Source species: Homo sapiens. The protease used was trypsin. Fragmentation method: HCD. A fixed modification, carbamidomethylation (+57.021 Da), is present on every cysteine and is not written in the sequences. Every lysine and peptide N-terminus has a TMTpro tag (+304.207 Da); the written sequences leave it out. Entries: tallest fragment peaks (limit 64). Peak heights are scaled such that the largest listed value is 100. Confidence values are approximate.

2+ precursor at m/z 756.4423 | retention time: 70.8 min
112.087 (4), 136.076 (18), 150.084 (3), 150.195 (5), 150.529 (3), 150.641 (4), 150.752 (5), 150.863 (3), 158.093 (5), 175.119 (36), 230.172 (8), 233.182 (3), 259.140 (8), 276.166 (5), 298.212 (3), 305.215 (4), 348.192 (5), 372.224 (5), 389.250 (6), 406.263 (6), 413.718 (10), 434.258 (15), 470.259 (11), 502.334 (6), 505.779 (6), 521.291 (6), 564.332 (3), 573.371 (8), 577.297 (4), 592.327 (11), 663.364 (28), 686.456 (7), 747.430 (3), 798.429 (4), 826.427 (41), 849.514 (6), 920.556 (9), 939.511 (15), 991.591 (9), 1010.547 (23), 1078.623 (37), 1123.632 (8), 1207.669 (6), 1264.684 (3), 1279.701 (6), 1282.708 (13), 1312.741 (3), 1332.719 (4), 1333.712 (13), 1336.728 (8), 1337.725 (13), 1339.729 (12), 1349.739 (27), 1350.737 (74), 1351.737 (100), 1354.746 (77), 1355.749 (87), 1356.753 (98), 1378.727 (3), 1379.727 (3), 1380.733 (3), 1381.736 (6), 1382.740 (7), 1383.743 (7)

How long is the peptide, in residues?
It contains 11 residues.

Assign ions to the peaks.
b5+ = 826.43, y10+ = 1078.62, y1+ = 175.12, b4+ = 663.36, b7+ = 1010.55, imm Y = 136.08, b6+ = 939.51, b1+ = 434.26, b3+ = 592.33, y9+ = 991.59, y8+ = 920.56, y5+ = 573.37, b8+ = 1123.63, y2-NH3+ = 259.14, y6+ = 686.46, y4+ = 502.33, y7+ = 849.51, b2+ = 521.29, y3+ = 389.25, a1+ = 406.26, y2+ = 276.17, y1-NH3+ = 158.09, internal AYL = 348.19, y3-NH3+ = 372.22, tag ion = 305.22, imm R-NH3 = 112.09, a5+ = 798.43, internal LAL = 298.21, precursor-H2O++ = 747.43, a3+ = 564.33

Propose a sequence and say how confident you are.
#1 ESAAYLALLTR, near certain, 99%